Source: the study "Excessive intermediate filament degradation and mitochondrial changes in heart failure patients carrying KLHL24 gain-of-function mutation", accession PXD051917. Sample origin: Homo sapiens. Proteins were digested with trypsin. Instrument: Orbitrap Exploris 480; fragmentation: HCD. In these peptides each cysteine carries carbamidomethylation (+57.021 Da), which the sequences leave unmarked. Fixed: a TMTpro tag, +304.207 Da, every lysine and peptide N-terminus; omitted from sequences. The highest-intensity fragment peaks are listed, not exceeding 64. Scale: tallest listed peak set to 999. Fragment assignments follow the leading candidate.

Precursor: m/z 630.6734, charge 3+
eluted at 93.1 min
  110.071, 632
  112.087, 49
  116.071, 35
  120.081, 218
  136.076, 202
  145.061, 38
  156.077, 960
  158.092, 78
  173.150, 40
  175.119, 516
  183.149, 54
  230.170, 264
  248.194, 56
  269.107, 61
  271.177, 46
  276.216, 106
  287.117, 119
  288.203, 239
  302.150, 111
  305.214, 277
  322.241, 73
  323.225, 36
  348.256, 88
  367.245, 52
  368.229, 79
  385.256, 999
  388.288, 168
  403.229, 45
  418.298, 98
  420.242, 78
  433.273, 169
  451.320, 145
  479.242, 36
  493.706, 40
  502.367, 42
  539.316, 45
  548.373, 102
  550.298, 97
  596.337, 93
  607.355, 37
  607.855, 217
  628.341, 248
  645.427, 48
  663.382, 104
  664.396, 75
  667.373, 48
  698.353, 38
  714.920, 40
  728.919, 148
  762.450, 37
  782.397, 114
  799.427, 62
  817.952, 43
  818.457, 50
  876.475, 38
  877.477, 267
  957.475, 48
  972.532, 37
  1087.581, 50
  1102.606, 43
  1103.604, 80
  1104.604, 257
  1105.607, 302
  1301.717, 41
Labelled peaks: y1 +H at 156.077, y2 +M at 287.117, b1 +Q at 433.273, b2 +Y at 596.337, b3 +A at 667.373, b4 +D at 782.397, b5 2+ +K at 607.855, b6 2+ +L at 664.396, b7 2+ +E at 728.919, y2-H2O at 269.107, imm H at 110.071, imm F at 120.081, imm Y at 136.076, intact tag at 305.214
Sequence: QYADKLEFMH
Certainty: 0.99
Alternative assignments: none close
Chemical formula: C74[13C]14H134N16[15N]4O23S
Error: -1.0 ppm
Cleavages seen: 9 of 9
Source protein: Caspase-3 (CASP3, P42574)
Position in protein: 225-234